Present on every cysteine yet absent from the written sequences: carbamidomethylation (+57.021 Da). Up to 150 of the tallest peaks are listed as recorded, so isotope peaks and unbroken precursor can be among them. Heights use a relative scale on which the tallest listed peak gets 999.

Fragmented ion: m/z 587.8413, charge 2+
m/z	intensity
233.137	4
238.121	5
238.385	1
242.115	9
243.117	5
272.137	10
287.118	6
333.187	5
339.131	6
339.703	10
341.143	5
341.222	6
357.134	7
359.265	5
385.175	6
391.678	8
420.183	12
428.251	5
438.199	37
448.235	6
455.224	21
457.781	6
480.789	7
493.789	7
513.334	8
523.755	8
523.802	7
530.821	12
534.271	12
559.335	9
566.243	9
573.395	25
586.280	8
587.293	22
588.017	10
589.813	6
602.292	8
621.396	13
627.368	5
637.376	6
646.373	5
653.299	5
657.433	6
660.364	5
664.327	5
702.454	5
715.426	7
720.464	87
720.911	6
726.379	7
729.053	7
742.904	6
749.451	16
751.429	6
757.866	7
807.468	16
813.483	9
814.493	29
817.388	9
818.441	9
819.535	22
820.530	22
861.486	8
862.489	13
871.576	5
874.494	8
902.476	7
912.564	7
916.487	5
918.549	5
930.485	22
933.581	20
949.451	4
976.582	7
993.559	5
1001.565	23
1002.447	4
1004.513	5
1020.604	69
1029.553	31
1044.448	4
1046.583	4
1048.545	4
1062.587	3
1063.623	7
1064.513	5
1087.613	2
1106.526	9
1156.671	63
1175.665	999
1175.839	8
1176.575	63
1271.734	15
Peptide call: GPSNVFK[+86.0368]IVK
ID confidence: 80%
Competing matches: GPSNVFKIVK[+86.0368] (10%)
Same sequence; the site is what is uncertain.
Neutral mass: 1173.668 Da
Explained peaks for the leading candidate: {"242.115": "b3", "339.131": "b4-NH3", "359.265": "y3", "438.199": "b5-NH3", "455.224": "b5", "559.335": "y9 2+", "573.395": "y4", "602.292": "b6", "720.464": "y5", "819.535": "y6", "933.581": "y7", "1020.604": "y8"}

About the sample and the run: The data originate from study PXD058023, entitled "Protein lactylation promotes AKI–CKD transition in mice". The sample comes from Mus musculus. Experimental condition: material: kidney. The proteins were cleaved with trypsin. Spectra from timsTOF Pro. Fragment peaks have been charge-reduced to 1+ wherever their charge could be determined.